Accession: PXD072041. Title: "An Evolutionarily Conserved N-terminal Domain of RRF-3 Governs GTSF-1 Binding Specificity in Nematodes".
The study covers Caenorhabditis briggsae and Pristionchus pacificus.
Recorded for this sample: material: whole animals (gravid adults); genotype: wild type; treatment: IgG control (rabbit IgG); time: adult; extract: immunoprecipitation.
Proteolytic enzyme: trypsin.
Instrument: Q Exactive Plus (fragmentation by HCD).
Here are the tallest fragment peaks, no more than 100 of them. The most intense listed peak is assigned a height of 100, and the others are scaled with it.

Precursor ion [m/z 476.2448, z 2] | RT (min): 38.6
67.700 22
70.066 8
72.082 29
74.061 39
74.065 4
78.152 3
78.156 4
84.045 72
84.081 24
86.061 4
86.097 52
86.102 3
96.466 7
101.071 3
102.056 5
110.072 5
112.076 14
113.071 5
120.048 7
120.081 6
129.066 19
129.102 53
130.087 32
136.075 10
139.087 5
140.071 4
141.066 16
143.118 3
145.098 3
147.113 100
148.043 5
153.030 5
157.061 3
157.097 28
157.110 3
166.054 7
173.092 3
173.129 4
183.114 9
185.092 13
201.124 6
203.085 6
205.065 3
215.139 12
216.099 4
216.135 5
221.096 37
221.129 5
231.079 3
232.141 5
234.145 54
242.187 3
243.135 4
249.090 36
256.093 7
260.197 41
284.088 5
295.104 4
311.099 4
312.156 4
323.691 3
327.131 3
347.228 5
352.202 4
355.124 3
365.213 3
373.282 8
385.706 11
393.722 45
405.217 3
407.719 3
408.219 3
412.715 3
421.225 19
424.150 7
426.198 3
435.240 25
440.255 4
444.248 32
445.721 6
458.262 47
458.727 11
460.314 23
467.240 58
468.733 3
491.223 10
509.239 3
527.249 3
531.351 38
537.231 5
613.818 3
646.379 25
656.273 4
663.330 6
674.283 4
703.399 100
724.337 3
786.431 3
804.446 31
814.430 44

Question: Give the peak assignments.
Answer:
147.113,y1 +K
260.197,y2 +L
373.282,y3 +L
460.314,y4 +S
531.351,y5 +A
646.379,y6 +D
323.691,y6++
703.399,y7 +G
352.202,y7++
804.446,y8 +T
249.090,b2 +M[Oxidation]T
129.102,y1-H2O
130.087,y1-NH3
242.187,y2-H2O
786.431,y8-H2O
393.722,y8-H2O++
185.092,b2-CH4SO
231.079,b2-H2O
674.283,b7-H2O
120.048,a1
221.096,a2
444.248,parent-CH4SO++
467.240,parent-H2O++
173.129,int SL-CO
183.114,int SL-H2O
201.124,int SL
74.061,imm(T)
84.081,imm(K-NH3)
86.097,imm(L/I)

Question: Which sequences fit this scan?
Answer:
- M[Oxidation]TGDASLLK (99%)

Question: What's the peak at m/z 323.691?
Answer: The peak at m/z 323.691 comes from y6++, that is, the last 6 residues (DASLLK), charge 2+.

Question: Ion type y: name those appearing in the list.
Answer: y1, y2, y3, y4, y5, y6, y7 and y8.

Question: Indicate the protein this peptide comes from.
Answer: Uncharacterized protein (WBGene00094952, A0A2A6BJL2, Pristionchus pacificus), residues 486 to 494 (not unique: other genes encoding it, 1).